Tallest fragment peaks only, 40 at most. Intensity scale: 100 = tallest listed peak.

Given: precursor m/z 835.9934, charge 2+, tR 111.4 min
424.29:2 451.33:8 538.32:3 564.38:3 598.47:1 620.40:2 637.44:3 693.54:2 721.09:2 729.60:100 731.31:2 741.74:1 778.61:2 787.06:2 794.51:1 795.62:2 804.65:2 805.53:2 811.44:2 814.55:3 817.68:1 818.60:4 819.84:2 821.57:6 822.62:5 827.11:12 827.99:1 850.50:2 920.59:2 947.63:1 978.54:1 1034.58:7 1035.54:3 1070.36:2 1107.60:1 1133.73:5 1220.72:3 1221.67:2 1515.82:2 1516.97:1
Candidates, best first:
* NVPQVVNVQELK[+304.2071] | high, 99%
Modifications: a TMTpro tag on K12; Precursor error: +2.1 ppm; Intensity explained: 79%; Stretches of unproven order: N1-V2, P3-V5
Fragment ions: 451.33 y1+ | 538.32 b5+ | 564.38 y2+ | 620.40 b6-NH3+ | 637.44 b6+ | 693.54 y3+ | 729.60 y10++ | 821.57 y4+ | 827.11 p-H2O++ | 850.50 b8+ | 920.59 y5+ | 978.54 b9+ | 1034.58 y6+ | 1035.54 y6+ isotope | 1107.60 b10+ | 1133.73 y7+ | 1220.72 b11+ | 1221.67 b11+ isotope

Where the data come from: Species of origin: Homo sapiens. Conditions of this sample: strain: HEK293A; material: cells; extract: streptavidin pulldown of biotinylated proteins; multiplexed conditions: Galphaq(Q209L)-TurboID, Galphaq(wild type)-TurboID, TurboID-CaaX control. Enzyme: trypsin. Instrument: Orbitrap Fusion (fragmentation by CID). Fragment masses are of low resolution, good to about 0.5 m/z.